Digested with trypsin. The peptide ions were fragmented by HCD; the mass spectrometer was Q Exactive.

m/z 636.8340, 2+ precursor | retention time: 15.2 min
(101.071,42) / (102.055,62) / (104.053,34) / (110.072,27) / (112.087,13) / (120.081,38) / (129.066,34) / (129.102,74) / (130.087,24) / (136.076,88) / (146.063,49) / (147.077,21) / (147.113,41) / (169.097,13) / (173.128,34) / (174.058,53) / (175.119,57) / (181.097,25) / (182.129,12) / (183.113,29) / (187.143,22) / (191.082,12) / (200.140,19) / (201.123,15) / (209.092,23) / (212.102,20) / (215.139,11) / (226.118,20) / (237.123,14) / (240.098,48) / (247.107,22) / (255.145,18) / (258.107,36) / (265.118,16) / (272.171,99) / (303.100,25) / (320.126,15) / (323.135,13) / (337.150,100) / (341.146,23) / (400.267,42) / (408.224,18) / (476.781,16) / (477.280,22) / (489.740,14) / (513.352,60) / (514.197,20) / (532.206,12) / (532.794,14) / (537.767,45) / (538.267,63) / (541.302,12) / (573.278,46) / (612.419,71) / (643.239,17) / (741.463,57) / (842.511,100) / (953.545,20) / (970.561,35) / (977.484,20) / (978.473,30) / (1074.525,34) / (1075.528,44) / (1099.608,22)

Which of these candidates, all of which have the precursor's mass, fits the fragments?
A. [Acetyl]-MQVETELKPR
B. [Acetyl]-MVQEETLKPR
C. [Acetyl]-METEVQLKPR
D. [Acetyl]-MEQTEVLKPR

Option D, [Acetyl]-MEQTEVLKPR. b and y ions matched to peaks: 6 for A, 6 for B, 8 for C and 12 for D.

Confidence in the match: 99%
Fragment assignments: {"101.071": "immonium Q", "102.055": "immonium E", "104.053": "immonium M", "112.087": "immonium R-NH3", "146.063": "a1", "174.058": "b1", "175.119": "y1", "255.145": "y2-NH3", "272.171": "y2", "303.100": "b2", "400.267": "y3", "476.781": "y8-H2O²⁺", "513.352": "y4", "514.197": "b4-H2O", "532.206": "b4", "541.302": "y9-H2O²⁺", "612.419": "y5", "643.239": "b5-H2O", "741.463": "y6", "842.511": "y7", "953.545": "y8-NH3", "970.561": "y8", "1099.608": "y9"}